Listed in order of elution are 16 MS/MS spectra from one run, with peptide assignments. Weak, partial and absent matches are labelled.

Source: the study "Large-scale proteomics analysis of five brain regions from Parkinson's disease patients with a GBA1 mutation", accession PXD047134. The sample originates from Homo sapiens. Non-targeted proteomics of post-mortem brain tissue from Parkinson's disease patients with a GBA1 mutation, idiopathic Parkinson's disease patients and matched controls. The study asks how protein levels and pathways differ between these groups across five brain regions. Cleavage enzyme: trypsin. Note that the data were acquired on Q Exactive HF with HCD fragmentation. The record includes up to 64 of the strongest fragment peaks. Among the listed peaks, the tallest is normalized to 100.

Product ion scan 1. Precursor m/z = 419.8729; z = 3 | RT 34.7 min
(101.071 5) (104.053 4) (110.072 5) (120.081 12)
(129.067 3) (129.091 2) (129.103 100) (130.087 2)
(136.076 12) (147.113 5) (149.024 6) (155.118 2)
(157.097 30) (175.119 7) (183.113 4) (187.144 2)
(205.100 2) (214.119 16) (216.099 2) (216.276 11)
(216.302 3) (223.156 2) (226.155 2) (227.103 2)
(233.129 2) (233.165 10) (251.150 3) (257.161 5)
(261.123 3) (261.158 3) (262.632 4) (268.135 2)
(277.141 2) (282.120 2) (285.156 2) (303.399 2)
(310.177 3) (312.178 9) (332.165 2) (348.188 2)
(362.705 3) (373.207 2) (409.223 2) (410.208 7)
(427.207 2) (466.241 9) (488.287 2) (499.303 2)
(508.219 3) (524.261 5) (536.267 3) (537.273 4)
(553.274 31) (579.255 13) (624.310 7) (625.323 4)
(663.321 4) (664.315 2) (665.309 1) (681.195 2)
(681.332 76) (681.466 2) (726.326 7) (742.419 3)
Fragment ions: 175.119 y1+ +R, 312.178 y2+ +H, 427.207 y3+ +D, 524.261 y4+ +P, 262.632 y4++, 226.155 b2+ +KP, 488.287 b4+ +YV, 205.100 y3-H2O++, 508.219 y8-NH3++, 104.053 imm(M), 110.072 imm(H), 136.076 imm(Y)
Leading candidate: KPYVMDPDHR [0.90]
Modified residues: none; Calculated monoisotopic mass: 1256.5972 Da; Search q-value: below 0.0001; Species: Homo sapiens; Observed mass: 1256.597 Da
Probable co-eluting peptide: GVGASGSFR (2+), giving 157.097 b2+, 214.119 b3+, 285.156 b4+, 466.241 y4+, 553.274 y5+, 624.310 y6+, 681.332 y7+

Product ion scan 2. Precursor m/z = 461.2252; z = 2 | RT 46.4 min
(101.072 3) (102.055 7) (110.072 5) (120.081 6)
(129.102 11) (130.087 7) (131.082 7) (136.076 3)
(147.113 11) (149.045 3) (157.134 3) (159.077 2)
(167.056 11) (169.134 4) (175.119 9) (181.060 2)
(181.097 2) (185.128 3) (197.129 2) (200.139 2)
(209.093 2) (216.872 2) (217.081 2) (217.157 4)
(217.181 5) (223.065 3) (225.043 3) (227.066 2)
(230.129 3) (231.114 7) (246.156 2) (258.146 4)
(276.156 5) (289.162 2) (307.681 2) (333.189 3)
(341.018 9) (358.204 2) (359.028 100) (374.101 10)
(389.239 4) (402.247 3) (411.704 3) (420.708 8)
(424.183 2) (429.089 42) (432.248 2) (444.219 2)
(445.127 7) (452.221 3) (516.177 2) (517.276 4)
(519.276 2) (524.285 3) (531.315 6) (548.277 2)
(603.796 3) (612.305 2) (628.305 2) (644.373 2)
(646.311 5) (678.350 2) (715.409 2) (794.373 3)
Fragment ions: 175.119 y1+ +R, 289.162 y2+ +N, 402.247 y3+ +L, 517.276 y4+ +D, 646.311 y5+ +E, 628.305 y5-H2O+, 101.072 a1+, 452.221 prec-H2O++, 102.055 imm(E), 120.081 imm(F)
Leading candidate: QFEDLNR [0.90]
Modified residues: none; Calculated monoisotopic mass: 920.4352 Da; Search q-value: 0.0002; Observed mass: 920.436 Da

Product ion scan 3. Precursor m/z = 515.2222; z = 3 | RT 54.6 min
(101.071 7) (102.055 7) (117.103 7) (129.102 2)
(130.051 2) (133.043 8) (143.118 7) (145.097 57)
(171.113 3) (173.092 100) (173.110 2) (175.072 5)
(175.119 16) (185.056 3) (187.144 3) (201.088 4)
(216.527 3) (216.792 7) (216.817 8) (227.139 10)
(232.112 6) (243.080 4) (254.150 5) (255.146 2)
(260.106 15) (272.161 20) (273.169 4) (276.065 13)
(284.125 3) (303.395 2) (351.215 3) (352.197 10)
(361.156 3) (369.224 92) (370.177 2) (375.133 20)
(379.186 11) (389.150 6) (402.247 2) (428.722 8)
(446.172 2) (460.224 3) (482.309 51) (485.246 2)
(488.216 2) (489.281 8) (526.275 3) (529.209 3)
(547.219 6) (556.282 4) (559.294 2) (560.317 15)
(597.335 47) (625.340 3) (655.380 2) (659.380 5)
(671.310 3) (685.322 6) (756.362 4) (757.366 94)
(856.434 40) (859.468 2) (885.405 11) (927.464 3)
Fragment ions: 175.119 y1+ +R, 526.275 y4+ +HVD, 625.340 y5+ +V, 556.282 y9++, 671.310 y11++ +DD, 185.056 b2-H2O+, 175.072 a2+, 102.055 imm(E)
Leading candidate: DSDDEEEVVHVDR [0.90]
Modified residues: none; Calculated monoisotopic mass: 1542.6434 Da; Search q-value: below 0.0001; Species: Homo sapiens; Observed mass: 1542.645 Da
Probable co-eluting peptide: TAVC(+57.02)DIPPR (2+), giving 173.092 b2+, 272.161 b3+, 369.224 y3+, 482.309 y4+, 547.219 b5+, 597.335 y5+, 757.366 y6+, 856.434 y7+

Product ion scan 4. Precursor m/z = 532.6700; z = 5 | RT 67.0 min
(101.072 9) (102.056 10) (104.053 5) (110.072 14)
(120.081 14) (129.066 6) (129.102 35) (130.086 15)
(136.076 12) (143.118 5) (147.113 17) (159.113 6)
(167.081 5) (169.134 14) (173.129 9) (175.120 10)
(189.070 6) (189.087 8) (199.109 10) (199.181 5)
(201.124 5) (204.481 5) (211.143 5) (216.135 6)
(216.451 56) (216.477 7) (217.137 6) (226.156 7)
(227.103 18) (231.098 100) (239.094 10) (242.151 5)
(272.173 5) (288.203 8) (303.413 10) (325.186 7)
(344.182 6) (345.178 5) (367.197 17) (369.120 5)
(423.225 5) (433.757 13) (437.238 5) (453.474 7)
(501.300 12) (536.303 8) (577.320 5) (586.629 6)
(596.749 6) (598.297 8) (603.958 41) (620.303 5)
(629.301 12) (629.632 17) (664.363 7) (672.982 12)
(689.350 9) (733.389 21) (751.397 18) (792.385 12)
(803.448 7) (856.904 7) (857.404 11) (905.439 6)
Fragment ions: 147.113 y1+ +K, 501.300 y4+ +PKE, 792.385 y13++, 856.904 y14++ +E, 905.439 y15++ +P, 603.958 y15+++, 211.143 b2+ +IP, 437.238 b4+ +EP, 536.303 b5+ +V, 664.363 b6+ +Q, 751.397 b7+ +S, 129.102 y1-H2O+, 130.086 y1-NH3+, 242.151 y4-H2O++, 733.389 b7-H2O+, 325.186 int(PVQ), 423.225 int(PEPV), 101.072 imm(Q), 102.056 imm(E), 110.072 imm(H), 857.404 y14++ isotope
Leading candidate: IPEPVQSVPEEESHRESEVPKEK [0.90]
Modified residues: none; Calculated monoisotopic mass: 2658.3137 Da; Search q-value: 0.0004; Species: Homo sapiens; Observed mass: 2658.314 Da

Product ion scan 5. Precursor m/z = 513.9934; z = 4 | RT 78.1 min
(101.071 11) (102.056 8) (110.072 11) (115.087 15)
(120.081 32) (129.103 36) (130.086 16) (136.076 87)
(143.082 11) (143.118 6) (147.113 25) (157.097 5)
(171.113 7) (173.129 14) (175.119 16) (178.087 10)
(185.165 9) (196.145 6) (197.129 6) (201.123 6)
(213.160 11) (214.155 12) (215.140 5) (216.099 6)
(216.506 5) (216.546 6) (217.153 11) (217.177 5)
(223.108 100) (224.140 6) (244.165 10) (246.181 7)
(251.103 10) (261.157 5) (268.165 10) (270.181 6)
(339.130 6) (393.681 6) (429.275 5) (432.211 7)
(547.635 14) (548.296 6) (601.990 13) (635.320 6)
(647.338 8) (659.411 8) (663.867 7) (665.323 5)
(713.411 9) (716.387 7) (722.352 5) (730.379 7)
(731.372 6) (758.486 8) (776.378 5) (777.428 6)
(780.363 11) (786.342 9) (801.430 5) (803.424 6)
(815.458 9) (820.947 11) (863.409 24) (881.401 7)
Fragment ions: 147.113 y1+ +K, 261.157 y3+ +GG, 647.338 y6+ +EEK, 776.378 y7+ +E, 863.409 y8+ +S, 432.211 y8++, 143.082 b2+ +AA, 129.103 y1-H2O+, 130.086 y1-NH3+, 115.087 a2+, 102.056 imm(E), 110.072 imm(H), 120.081 imm(F)
Leading candidate: AAETHFGFETVSEEEKGGK [0.90]
Modified residues: none; Calculated monoisotopic mass: 2051.9436 Da; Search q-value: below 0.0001; Species: Homo sapiens; Observed mass: 2051.944 Da

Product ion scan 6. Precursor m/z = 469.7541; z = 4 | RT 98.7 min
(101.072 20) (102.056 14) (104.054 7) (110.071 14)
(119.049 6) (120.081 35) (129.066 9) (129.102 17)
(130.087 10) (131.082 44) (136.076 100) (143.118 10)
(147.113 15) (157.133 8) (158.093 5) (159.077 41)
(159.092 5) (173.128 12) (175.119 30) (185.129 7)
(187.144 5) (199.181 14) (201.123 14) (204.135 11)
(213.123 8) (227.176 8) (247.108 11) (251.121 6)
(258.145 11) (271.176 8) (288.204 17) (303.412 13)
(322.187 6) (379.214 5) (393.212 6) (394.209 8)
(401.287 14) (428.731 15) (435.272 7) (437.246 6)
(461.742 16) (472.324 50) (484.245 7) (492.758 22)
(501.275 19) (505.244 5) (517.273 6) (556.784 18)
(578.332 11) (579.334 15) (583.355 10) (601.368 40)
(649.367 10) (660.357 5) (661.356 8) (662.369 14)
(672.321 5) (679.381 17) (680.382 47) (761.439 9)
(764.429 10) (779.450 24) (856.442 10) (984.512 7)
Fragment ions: 175.119 y1+ +R, 288.204 y2+ +L, 401.287 y3+ +I, 472.324 y4+ +A, 601.368 y5+ +E, 764.429 y6+ +Y, 258.145 b2+ +KE, 393.212 b6++, 428.731 b7++ +A, 984.512 b8+ +Q, 492.758 b8++, 556.784 b9++ +Q, 158.093 y1-NH3+, 271.176 y2-NH3+, 583.355 y5-H2O+, 484.245 b8-NH3++, 101.072 imm(Q), 102.056 imm(E), 136.076 imm(Y)
Leading candidate: KEREELAQQYEAILR [0.99]
Modified residues: none; Calculated monoisotopic mass: 1874.9850 Da; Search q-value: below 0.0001; Species: Homo sapiens; Observed mass: 1874.987 Da

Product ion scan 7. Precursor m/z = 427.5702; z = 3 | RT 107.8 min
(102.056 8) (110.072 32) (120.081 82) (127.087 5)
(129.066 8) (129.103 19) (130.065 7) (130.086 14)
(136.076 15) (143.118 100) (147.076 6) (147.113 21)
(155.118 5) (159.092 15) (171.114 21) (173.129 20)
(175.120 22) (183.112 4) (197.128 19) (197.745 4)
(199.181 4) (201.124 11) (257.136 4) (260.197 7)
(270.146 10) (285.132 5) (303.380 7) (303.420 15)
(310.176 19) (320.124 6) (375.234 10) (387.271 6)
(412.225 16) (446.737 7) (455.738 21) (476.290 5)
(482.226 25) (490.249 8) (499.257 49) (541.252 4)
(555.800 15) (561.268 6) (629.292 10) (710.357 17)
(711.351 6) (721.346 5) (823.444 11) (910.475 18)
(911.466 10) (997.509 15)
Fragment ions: 147.113 y1+ +K, 910.475 y7+, 455.738 y7++, 997.509 y8+ +S, 499.257 y8++, 555.800 y9++ +I, 171.114 b2+ +LG, 129.103 y1-H2O+, 130.086 y1-NH3+, 446.737 y7-H2O++, 490.249 y8-H2O++, 143.118 a2+, 173.129 int(IS-CO), 183.112 int(IS-H2O), 201.124 int(IS), 102.056 imm(E), 120.081 imm(F), 159.092 imm(W)
Leading candidate: LGISTFWSLEK [0.80]
Observed mass: 1279.689 Da

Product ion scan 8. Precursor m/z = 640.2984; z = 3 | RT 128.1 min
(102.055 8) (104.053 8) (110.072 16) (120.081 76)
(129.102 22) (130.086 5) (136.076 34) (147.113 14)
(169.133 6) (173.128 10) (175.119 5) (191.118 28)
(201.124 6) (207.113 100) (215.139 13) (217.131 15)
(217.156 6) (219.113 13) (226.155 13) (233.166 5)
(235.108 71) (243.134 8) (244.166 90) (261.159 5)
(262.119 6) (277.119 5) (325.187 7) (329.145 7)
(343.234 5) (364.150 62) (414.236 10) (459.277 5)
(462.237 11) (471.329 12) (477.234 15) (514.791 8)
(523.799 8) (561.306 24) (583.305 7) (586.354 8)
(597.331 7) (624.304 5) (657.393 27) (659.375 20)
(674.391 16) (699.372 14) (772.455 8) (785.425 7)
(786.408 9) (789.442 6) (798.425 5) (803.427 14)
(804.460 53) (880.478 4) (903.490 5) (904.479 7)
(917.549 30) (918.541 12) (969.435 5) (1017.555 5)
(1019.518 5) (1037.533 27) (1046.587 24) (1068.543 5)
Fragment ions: 147.113 y1+ +K, 659.375 y7+, 772.455 y8+ +L, 903.490 y9+ +M, 129.102 y1-H2O+, 130.086 y1-NH3+, 102.055 imm(E), 104.053 imm(M), 136.076 imm(Y)
Leading candidate: TGYESGEYEMLGEGLGVK [0.60]
Observed mass: 1917.873 Da

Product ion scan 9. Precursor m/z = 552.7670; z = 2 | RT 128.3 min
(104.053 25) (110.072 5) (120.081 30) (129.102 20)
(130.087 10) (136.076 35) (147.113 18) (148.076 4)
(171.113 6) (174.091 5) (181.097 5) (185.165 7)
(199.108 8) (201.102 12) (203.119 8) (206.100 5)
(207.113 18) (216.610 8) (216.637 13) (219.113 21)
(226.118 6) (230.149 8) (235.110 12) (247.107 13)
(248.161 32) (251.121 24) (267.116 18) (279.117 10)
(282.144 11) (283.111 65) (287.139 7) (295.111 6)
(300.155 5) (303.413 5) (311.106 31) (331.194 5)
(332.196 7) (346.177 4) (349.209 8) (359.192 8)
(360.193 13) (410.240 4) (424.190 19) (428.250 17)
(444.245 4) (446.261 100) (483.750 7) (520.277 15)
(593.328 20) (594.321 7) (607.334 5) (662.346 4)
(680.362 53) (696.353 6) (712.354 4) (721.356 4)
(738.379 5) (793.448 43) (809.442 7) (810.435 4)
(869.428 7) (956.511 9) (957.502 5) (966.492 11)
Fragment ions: 810.435 y7+, 957.502 y8+ +F, 295.111 b2+ +M(+15.99)F, 607.334 y5-NH3+, 267.116 a2+, 104.053 imm(M), 110.072 imm(H), 120.081 imm(F)
Leading candidate: M(+15.99)FADPHSKR [0.50]; or YAMMFAELK isolated at M+1 [0.15]
More than one peptide fits the precursor and some of the fragments.
Observed mass: 1103.519 Da

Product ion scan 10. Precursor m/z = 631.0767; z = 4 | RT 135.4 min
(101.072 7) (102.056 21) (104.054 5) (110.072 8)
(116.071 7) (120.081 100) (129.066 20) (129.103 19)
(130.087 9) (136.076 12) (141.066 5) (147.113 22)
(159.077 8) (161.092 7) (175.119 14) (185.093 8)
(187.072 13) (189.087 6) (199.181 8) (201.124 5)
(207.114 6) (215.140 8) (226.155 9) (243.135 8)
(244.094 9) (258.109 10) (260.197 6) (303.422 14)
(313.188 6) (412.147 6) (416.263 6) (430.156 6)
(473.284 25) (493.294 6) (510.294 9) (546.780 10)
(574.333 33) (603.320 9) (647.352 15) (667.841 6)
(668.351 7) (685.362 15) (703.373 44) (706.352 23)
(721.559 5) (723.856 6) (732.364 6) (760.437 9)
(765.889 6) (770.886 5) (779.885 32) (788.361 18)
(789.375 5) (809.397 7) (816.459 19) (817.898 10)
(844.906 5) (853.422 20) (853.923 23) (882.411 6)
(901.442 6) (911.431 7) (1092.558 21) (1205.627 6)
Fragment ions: 175.119 y1+ +R, 416.263 y3+ +LQ, 473.284 y4+ +G, 574.333 y5+ +T, 703.373 y6+ +E, 816.459 y7+ +L, 185.093 b2+ +SP, 313.188 b3+ +K, 706.352 b14++, 779.885 b15++ +F, 853.422 b16++ +F, 685.362 y6-H2O+, 770.886 b15-H2O++, 844.906 b16-NH3++, 901.442 b17-NH3++, 141.066 int(TG-H2O), 159.077 int(TG), 215.140 int(EL-CO), 226.155 int(PK), 243.135 int(EL), 244.094 int(DQ), 101.072 imm(Q), 102.056 imm(E), 110.072 imm(H), 120.081 imm(F), 853.923 b16++ isotope
Leading candidate: SPKPGPAPHDQELGFFLETGLQR [0.90]
Modified residues: none; Calculated monoisotopic mass: 2520.2761 Da; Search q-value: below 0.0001; Species: Homo sapiens; Observed mass: 2520.278 Da
Probable co-eluting peptide: AGEGNEEISNMIHSYIK (3+), giving 129.066 b2+, 147.113 y1+, 258.109 b3+, 260.197 y2+, 510.294 y4+, 647.352 y5+, 760.437 y6+, 1092.558 y9+

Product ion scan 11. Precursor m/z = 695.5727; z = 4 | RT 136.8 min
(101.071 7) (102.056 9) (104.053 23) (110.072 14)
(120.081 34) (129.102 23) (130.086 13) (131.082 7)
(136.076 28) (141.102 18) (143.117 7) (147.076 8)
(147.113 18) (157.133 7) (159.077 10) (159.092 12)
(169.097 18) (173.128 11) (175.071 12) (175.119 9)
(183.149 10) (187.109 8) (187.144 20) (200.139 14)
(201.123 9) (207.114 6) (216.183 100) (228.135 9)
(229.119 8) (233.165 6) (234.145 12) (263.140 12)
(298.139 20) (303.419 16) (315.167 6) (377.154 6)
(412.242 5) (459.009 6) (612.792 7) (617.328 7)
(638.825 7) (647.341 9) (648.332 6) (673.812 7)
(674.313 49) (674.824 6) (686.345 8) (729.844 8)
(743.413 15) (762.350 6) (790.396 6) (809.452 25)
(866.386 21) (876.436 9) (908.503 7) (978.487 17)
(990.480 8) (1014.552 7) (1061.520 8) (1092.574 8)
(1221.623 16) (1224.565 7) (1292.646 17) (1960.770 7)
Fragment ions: 175.119 y1+ +R, 647.341 y5+, 762.350 y6+ +D, 990.480 y8+ +DI, 1061.520 y9+ +A, 1224.565 y10+ +Y, 612.792 y10++, 729.844 y12++ +SF, 866.386 y15++ +SAD, 673.812 y25++++, 175.071 b2+ +SS, 377.154 b4+ +MA, 315.167 y5-H2O++, 147.076 a2+, 104.053 imm(M), 110.072 imm(H), 120.081 imm(F), 136.076 imm(Y)
Leading candidate: SSMASSPISSISADSFYADIDHHTPR [0.90]
Modified residues: none; Calculated monoisotopic mass: 2778.2555 Da; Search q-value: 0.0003; Species: Homo sapiens; Observed mass: 2778.262 Da

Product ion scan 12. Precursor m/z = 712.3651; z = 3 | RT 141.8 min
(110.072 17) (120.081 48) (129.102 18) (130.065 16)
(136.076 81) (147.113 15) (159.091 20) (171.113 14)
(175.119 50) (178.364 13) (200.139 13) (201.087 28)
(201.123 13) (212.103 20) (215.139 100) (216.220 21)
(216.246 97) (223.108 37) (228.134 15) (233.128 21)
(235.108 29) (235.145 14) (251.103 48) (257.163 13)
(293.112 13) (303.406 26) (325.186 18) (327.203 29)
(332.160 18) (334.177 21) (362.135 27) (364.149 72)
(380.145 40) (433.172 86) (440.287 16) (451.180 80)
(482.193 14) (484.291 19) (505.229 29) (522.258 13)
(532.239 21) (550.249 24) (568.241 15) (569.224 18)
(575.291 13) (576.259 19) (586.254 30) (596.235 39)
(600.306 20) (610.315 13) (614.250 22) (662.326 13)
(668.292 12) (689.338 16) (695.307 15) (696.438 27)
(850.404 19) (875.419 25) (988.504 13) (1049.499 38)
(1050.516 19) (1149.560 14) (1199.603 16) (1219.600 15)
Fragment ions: 215.139 y2+ +PV, 522.258 b5+, 850.404 b9+, 1049.499 b12+ +AAG, 1219.600 b14+ +VA, 610.315 b14++, 110.072 imm(H), 136.076 imm(Y)
Leading candidate: AIEHADGGVAAGVAVLDNPYPV [0.60]
Observed mass: 2134.073 Da

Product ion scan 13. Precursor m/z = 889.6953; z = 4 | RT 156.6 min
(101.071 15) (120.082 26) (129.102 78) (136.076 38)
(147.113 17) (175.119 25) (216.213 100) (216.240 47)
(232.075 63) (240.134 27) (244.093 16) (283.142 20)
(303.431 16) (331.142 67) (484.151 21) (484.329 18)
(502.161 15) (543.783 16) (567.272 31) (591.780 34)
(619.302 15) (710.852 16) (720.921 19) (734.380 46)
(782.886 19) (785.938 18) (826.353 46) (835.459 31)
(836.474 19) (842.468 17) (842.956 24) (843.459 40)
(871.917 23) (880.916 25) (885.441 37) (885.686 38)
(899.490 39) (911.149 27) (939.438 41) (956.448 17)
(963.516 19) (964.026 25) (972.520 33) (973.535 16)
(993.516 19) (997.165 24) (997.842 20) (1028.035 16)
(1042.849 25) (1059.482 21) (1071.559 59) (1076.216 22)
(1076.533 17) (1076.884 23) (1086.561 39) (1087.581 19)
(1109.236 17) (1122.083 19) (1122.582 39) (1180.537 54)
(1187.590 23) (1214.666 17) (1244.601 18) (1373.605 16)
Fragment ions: 175.119 y1+ +R, 835.459 y7+, 972.520 y8+ +H, 1086.561 y9+ +N, 543.783 y9++, 1214.666 y10+ +K, 720.921 y12++ +IL, 842.956 y14++ +DE, 899.490 y15++ +L, 963.516 y16++ +Q, 1028.035 y17++ +E, 1071.559 y18++ +S, 1122.083 y19++ +T, 1187.590 y20++ +M, 997.165 y26+++, 1042.849 y27+++ +H, 232.075 b2+ +AC(+57.02), 331.142 b3+ +V, 567.272 b5+ +VH, 826.353 b8+ +GSD, 939.438 b9+ +L, 591.780 b11++ +KD, 885.441 prec-NH3++++, 101.071 imm(Q), 120.082 imm(F), 843.459 y14++ isotope, 885.686 prec-NH3++++ isotope, 964.026 y16++ isotope, 1122.582 y19++ isotope
Leading candidate: AC(+57.02)VVHGSDLKDMTSEQLDEILKNHTEIVFAR [0.99]
Modified residues: carbamidomethylation on C2; Calculated monoisotopic mass: 3554.7498 Da; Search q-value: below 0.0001; Species: Homo sapiens; Observed mass: 3554.752 Da

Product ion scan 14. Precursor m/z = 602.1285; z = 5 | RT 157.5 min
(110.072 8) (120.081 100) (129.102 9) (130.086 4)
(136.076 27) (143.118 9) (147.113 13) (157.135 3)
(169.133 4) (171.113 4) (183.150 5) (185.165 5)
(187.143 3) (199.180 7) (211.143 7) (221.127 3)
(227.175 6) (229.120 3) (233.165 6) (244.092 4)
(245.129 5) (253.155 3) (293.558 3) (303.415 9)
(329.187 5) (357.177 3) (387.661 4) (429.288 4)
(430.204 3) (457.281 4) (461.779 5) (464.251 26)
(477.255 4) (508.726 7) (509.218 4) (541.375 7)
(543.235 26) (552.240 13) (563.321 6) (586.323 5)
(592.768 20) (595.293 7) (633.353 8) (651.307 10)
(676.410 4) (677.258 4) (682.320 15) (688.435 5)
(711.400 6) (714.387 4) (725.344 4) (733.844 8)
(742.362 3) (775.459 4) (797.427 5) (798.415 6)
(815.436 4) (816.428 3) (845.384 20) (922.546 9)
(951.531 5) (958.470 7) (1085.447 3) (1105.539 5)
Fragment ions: 147.113 y1+ +K, 541.375 y5+, 688.435 y6+ +F, 922.546 y8+ +PH, 461.779 y8++, 711.400 y13++, 775.459 y14++ +K, 633.353 y17+++ +PNH, 245.129 b2+ +FP, 457.281 b4+ +LV, 586.323 b5+ +E, 714.387 b6+ +Q, 815.436 b7+ +T, 129.102 y1-H2O+, 130.086 y1-NH3+, 797.427 b7-H2O+, 798.415 b7-NH3+, 429.288 a4+, 357.177 int(VEQ), 477.255 int(PNHK), 110.072 imm(H), 120.081 imm(F)
Leading candidate: FPLVEQTFFPNHKPMVTAPHFPVVVK [0.90]
Modified residues: none; Calculated monoisotopic mass: 3005.5990 Da; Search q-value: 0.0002; Species: Homo sapiens; Observed mass: 3005.606 Da
Probable co-eluting peptide: HTHEGDPLESVVFIYSMPGYK (4+), giving 464.251 y4+, 595.293 y5+, 682.320 y6+, 845.384 y7+, 958.470 y8+, 1105.539 y9+

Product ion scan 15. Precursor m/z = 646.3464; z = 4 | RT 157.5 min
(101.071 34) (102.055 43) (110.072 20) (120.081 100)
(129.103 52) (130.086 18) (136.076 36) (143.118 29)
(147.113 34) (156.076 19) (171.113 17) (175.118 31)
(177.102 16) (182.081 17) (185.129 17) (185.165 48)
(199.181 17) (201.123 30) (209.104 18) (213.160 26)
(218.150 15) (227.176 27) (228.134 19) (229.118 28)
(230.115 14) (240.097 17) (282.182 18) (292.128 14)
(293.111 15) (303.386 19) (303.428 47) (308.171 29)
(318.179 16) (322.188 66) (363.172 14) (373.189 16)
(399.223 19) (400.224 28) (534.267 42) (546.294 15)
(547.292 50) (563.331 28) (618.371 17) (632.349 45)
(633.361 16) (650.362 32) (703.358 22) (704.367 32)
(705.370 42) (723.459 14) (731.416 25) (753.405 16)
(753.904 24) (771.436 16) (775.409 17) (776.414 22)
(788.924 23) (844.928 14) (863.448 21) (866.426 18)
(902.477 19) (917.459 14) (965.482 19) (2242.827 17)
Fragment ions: 147.113 y1+ +K, 218.150 y2+ +A, 902.477 y8+, 753.405 y13++, 788.924 y14++ +A, 917.459 y16++ +EQ, 209.104 b2+ +AH, 308.171 b3+ +V, 563.331 b6+ +LAA, 650.362 b7+ +S, 129.103 y1-H2O+, 130.086 y1-NH3+, 201.123 y2-NH3+, 632.349 b7-H2O+, 731.416 b8-H2O+, 230.115 int(AAS), 101.071 imm(Q), 102.055 imm(E), 110.072 imm(H), 120.081 imm(F), 753.904 y13++ isotope
Leading candidate: AHVLAASVEQATQNFLEKGEQIAK [0.90]
Modified residues: none; Calculated monoisotopic mass: 2581.3500 Da; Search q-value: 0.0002; Species: Homo sapiens; Observed mass: 2581.356 Da

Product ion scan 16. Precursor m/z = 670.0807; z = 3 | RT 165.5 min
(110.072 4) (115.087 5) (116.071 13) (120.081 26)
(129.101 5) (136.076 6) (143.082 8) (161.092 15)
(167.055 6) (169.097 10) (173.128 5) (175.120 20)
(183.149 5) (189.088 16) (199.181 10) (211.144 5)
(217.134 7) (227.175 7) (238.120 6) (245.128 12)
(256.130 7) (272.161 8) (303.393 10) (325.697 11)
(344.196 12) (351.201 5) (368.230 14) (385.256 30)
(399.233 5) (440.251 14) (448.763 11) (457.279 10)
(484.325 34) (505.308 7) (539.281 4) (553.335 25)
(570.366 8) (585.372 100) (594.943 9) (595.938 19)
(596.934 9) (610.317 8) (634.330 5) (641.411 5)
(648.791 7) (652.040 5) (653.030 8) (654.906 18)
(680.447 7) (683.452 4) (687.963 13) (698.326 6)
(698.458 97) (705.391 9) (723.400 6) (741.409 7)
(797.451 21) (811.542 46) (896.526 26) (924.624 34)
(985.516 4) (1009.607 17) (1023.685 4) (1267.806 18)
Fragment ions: 175.120 y1+ +R, 385.256 y3+ +PL, 484.325 y4+ +V, 585.372 y5+ +T, 698.458 y6+ +L, 811.542 y7+ +I, 924.624 y8+ +L, 1023.685 y9+ +V, 1267.806 y11+ +PF, 189.088 b2+ +ST, 741.409 b8+, 368.230 y3-NH3+, 680.447 y6-H2O+, 539.281 b6-H2O+, 610.317 b7-H2O+, 723.400 b8-H2O+, 161.092 a2+, 169.097 int(PA), 183.149 int(LP-CO), 199.181 int(LI-CO), 211.144 int(LP), 217.134 int(PF-CO), 227.175 int(LI), 238.120 int(PAS-H2O), 245.128 int(PF), 256.130 int(PAS), 272.161 int(ASL), 344.196 int(PFV), 440.251 int(PASLA), 457.279 int(LPFV), 553.335 int(PASLAL), 570.366 int(PFVLI), 683.452 int(PFVLIL), 120.081 imm(F)
Leading candidate: STPASLALPFVLILTVPLR [0.99]
Modified residues: none; Calculated monoisotopic mass: 2007.2132 Da; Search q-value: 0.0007; Species: Homo sapiens; Observed mass: 2007.220 Da